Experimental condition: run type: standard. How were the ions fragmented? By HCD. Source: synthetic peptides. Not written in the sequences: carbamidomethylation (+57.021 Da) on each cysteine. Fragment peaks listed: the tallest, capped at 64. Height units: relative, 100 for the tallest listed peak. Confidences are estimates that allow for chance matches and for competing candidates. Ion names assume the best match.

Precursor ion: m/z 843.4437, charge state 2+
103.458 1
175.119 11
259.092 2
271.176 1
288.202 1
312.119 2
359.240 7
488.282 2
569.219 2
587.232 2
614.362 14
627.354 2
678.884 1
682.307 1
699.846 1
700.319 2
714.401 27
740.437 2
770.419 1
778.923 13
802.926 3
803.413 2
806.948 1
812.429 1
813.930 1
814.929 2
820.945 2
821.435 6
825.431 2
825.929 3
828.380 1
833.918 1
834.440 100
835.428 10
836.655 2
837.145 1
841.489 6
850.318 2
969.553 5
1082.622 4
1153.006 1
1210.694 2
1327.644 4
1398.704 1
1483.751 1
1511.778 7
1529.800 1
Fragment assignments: 834.440 precursor-H2O++; 714.401 y12++; 614.362 y10++; 778.923 y13++; 175.119 y1; 1511.778 b13; 359.240 y3; 841.489 y7-NH3; 969.553 y8-NH3; 1327.644 b11; 1082.622 y9-NH3; 627.354 y5-NH3; 1210.694 y10-NH3; 488.282 y4; 740.437 y6-NH3; 700.319 b6; 587.232 b5; 312.119 b3-H2O; 259.092 b2; 569.219 b5-H2O; 699.846 b12++; 678.884 y11++; 828.380 b7; 770.419 y13-NH3++; 682.307 b6-H2O; 288.202 y2; 271.176 y2-NH3
Candidate: EEAEQLQTLREALR
Posterior probability: 99%
Other possibilities: n/a
Modified residues: none
Calculated monoisotopic mass: 1684.8744 Da
Error: -0.9 ppm
Bonds covered: 11 of 13
Observed mass: 1684.873 Da
Order taken from the database: T8-R10